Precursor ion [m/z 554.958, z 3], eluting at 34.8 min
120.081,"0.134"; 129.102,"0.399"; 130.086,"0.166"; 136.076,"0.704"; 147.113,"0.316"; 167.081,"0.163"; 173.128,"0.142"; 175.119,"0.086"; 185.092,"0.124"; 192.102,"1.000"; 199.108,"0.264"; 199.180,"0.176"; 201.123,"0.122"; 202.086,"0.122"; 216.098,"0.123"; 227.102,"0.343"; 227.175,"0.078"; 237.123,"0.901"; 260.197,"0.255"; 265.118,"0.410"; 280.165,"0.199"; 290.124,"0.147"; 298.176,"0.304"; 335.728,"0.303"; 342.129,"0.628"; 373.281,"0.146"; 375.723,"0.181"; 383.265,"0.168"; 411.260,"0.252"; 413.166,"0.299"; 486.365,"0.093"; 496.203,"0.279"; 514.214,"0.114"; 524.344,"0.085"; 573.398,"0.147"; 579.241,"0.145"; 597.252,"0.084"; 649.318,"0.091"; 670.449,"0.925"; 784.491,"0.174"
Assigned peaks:
129.10  y1-H2O
130.09  y1-NH3
136.08  imm. Y
147.11  y1
167.08  int(PS-H2O)
173.13  int(SL-CO)
185.09  int(PS)
199.11  int(TP)
199.18  int(LI-CO)
201.12  int(SL)
216.10  int(TN)
227.10  int(PE)
227.18  int(LI)
237.12  a2
260.20  y2
265.12  b2
280.17  int(PSL-H2O)
298.18  int(PSL)
335.73  y6^2+
342.13  int(PED)
373.28  y3
411.26  int(PSLI)
413.17  int(PEDA)
486.37  y4
514.21  int(PEDAT)
524.34  int(PSLIL)
573.40  y5
670.45  y6
784.49  y7
Candidate: YTPEDATTNPSLILK (99%)
Monoisotopic mass: 1661.8512 Da; Cleavages seen: 8 of 14; Organism: Aliivibrio salmonicida; Order not shown by the fragments: Y1-T2, P3-T8

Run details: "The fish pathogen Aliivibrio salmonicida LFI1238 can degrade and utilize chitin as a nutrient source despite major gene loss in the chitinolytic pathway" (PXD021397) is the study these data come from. The sample was obtained from Aliivibrio salmonicida LFI1238. Experimental condition: strain: LFI1238; medium: minimal medium with 1% beta-chitin as sole carbon source; time: mid-exponential phase. Peptides were produced with trypsin as the protease. Spectra from Q Exactive, fragmentation method HCD.